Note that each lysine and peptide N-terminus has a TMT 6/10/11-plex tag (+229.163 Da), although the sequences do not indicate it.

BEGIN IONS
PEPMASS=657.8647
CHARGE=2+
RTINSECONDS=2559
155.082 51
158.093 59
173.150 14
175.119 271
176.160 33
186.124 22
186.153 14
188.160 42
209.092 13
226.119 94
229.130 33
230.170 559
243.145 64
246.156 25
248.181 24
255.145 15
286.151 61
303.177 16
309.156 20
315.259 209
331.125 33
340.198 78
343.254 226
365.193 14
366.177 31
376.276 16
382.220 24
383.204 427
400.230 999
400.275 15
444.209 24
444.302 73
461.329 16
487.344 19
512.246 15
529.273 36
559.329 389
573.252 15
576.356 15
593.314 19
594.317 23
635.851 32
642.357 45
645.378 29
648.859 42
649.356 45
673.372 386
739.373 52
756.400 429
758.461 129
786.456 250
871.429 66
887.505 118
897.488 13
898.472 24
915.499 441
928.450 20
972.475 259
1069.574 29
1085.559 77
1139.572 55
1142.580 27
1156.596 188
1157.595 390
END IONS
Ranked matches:
1) ITDNLEPGAR: 0.99
PTMs: only the fixed ones; Molecular formula: C53[13C]4H96N15[15N]O19; Bond coverage: 9 of 9; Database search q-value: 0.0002; Protein: Ceramide transfer protein (cert, Q9Y128); Residues: 489-498; Measured neutral mass: 1313.715 Da; Residues whose order the peaks leave open: none
Peak identities:
175.119: y1
246.156: y2
303.177: y3
400.230: y4
529.273: y5
642.357: y6
756.400: y7
871.429: y8
972.475: y9
343.254: b1
444.302: b2
559.329: b3
673.372: b4
786.456: b5
915.499: b6
1069.574: b8
158.093: y1-NH3
229.130: y2-NH3
286.151: y3-NH3
382.220: y4-H2O
383.204: y4-NH3
512.246: y5-NH3
739.373: y7-NH3
897.488: b6-H2O
898.472: b6-NH3
315.259: a1
645.378: a4
758.461: a5
887.505: a6
648.859: precursor-H2O++
649.356: precursor-NH3++
155.082: int. PG
226.119: int. PGA
331.125: int. TDN
444.209: int. TDNL
230.170: intact tag

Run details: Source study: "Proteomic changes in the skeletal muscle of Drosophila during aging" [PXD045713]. Sample from Drosophila melanogaster. Experimental condition: run type: fraction series; strain: w1118; material: thorax (skeletal muscle), male; mixed conditions: age 1 week and 8 weeks; fraction: 9. enzyme=trypsin. Peptides were fragmented with HCD and the spectra were recorded on Orbitrap Fusion.